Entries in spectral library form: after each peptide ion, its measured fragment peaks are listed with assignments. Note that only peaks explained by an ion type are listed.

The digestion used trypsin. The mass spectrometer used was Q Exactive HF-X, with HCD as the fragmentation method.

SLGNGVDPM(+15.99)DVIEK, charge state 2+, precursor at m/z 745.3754
	129.104 = 252 [y1-H2O]
	130.088 = 125 [y1-NH3]
	147.115 = 397 [y1]
	173.131 = 1000 [a2]
	201.126 = 463 [b2]
	229.098 = 117 [GNG internal]
	258.148 = 193 [b3]
	276.158 = 189 [y2]
	389.244 = 218 [y3]
	412.186 = 178 [b5-NH3]
	424.222 = 143 [y7++]
	488.314 = 97 [y4]
	511.258 = 90 [b6-NH3]
	736.376 = 144 [parent-H2O++]
	736.858 = 168 [parent-NH3++]
	783.437 = 246 [y7-CH4SO]
	847.435 = 929 [y7]
	898.465 = 147 [y8-CH4SO]
	962.463 = 697 [y8]
	1061.528 = 105 [y9]
	1118.552 = 218 [y10]
	1272.591 = 93 [y12-NH3]
	1289.624 = 177 [y12]
Certainty: very high